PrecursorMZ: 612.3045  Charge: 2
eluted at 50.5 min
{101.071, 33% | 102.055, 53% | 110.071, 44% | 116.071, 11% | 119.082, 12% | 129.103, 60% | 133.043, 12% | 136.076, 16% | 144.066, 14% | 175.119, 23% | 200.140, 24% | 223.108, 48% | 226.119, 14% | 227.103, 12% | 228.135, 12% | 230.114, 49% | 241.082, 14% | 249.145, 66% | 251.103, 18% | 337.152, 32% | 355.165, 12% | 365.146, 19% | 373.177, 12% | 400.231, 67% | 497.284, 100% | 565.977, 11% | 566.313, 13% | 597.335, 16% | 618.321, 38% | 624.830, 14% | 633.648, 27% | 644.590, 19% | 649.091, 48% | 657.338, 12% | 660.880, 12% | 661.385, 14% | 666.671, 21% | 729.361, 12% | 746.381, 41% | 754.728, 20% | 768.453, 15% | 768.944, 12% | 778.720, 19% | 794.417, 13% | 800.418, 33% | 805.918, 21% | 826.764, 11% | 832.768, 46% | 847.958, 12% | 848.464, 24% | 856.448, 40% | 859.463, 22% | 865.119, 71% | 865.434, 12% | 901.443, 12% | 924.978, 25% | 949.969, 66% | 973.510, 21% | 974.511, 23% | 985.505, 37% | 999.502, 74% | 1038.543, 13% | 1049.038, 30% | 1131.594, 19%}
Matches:
1) SYNLQSGDALR, fairly confident
Monoisotopic mass: 1222.5942 Da
Precursor mass error: +0.2 ppm
Explained intensity: 19%
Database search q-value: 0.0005
Neutral mass: 1222.594 Da
Residues the ladder does not order: S1-Y2, S6-L10
Labelled peaks:
101.071	imm Q
136.076	imm Y
175.119	y1
223.108	a2
251.103	b2
337.152	a3
365.146	b3
618.321	y6
746.381	y7
859.463	y8
973.510	y9
974.511	y9 isotope

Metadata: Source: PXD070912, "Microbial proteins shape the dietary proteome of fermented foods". Sample details: material: tempeh; extract: SDS lysate, S-Trap tryptic peptides. Proteolytic enzyme: trypsin. MS/MS on Orbitrap Exploris 480, fragmentation by HCD.